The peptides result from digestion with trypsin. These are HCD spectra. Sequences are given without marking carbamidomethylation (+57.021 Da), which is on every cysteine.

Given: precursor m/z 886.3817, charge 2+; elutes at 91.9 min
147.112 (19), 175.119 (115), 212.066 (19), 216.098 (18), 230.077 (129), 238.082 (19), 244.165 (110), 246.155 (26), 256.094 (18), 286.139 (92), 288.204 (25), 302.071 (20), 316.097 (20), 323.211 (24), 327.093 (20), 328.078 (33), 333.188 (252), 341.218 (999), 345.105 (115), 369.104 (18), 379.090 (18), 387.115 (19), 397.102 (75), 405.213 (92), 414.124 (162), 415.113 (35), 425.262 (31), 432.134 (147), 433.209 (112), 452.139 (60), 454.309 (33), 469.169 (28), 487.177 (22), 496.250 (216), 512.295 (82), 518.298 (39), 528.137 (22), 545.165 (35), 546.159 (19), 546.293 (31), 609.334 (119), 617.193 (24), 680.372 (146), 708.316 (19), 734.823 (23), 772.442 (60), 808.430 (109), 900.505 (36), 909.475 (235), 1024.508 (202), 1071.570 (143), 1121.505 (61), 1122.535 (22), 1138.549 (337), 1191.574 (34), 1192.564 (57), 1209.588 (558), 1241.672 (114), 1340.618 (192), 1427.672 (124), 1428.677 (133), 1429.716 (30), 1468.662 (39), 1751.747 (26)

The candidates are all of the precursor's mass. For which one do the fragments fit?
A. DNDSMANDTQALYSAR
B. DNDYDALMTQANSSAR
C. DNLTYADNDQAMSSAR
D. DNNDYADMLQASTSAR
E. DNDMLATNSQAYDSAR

Best fit: A

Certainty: confident, 99%
Fragment ions:
175.119 → y1
212.066 → b2-H2O
230.077 → b2
246.155 → y2
327.093 → b3-H2O
328.078 → b3-NH3
333.188 → y3
345.105 → b3
414.124 → b4-H2O
415.113 → b4-NH3
432.134 → b4
496.250 → y4
545.165 → b5-H2O
546.159 → b5-NH3
609.334 → y5
617.193 → b6-NH3
680.372 → y6
808.430 → y7
909.475 → y8
1024.508 → y9
1121.505 → y10-NH3
1138.549 → y10
1191.574 → y11-H2O
1192.564 → y11-NH3
1209.588 → y11
1340.618 → y12
1427.672 → y13
1428.677 → y13 13C